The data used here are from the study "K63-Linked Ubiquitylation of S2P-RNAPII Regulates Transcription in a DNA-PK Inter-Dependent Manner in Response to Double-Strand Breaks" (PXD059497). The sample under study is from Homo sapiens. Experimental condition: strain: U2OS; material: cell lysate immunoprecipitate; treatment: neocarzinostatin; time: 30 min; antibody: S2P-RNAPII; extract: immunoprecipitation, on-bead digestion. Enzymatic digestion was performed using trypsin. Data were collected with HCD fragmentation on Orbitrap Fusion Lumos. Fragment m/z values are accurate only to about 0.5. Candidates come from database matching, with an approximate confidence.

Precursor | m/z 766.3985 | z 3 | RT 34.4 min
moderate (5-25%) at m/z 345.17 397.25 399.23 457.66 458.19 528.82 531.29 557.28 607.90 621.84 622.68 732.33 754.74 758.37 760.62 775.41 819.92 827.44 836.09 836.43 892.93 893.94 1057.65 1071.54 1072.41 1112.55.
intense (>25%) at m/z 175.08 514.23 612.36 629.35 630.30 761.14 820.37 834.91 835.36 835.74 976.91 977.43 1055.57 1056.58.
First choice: RLEDDERQSIPSVLQGEVAR
Confidence: confident, 99%
Alternative assignments: none
PTMs: none; Calculated mass: 2296.1771 Da; Share of listed intensity explained: 59%; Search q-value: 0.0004; Source protein: Mediator of RNA polymerase II transcription subunit 15 (MED15, Q96RN5); Residues: 665-684; Organism: Homo sapiens; Stretches of unproven order: L2-E3, Q8-I10, P11-L14, G16-E17, V18-A19
Interpreted peaks: y15^2+ at 834.91 | y10 at 1055.57 | b5 at 629.35 | y10 M+1 at 1056.58 | b4 at 514.23 | b17^2+ at 976.91 | y1 at 175.08 | b5 M+1 at 630.30 | b14^2+ at 820.37 | b7^2+ at 458.19 | y15^3+ at 557.28 | y3 at 345.17 | y16^2+ at 892.93 | y5 at 531.29 | b10^2+ at 621.84 | y19^2+ at 1071.54 | precursor-H2O^3+ at 760.62 | b9-NH3 at 1112.55 | b3 at 399.23 | b6 at 758.37